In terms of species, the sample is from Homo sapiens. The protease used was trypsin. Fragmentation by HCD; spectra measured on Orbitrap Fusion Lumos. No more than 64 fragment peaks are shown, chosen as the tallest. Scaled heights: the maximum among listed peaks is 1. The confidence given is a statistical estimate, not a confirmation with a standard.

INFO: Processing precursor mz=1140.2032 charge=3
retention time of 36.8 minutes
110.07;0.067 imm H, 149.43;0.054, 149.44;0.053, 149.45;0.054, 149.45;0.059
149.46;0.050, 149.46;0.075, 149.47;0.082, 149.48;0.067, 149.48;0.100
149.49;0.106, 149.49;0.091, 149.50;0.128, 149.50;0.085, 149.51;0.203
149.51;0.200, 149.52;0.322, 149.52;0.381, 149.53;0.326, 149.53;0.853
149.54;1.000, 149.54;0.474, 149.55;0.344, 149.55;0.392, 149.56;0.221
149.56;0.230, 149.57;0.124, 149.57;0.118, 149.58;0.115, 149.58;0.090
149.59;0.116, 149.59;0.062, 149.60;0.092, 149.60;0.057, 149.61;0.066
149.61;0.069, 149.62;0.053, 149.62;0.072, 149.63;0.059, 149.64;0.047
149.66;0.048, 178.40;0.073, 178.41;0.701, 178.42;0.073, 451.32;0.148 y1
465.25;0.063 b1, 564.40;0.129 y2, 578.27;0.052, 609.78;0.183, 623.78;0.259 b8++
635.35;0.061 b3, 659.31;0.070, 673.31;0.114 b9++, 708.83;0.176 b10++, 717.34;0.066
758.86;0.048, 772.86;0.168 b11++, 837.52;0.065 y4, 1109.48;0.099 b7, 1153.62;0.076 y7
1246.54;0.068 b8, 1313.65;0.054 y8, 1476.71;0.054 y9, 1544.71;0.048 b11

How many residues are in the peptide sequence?
Residue count: 24.

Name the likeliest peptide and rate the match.
[TMTpro]-C[Carbamidomethyl]IGPGC[Carbamidomethyl]C[Carbamidomethyl]HVAQPDSVYC[Carbamidomethyl]SNDC[Carbamidomethyl]ILK[TMTpro], probability 99%

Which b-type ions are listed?
b1, b3, b7, b8, b9, b10 and b11.

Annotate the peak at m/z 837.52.
The ion observed at m/z 837.52 is y4. It represents the last 4 residues (CILK), charge 1+.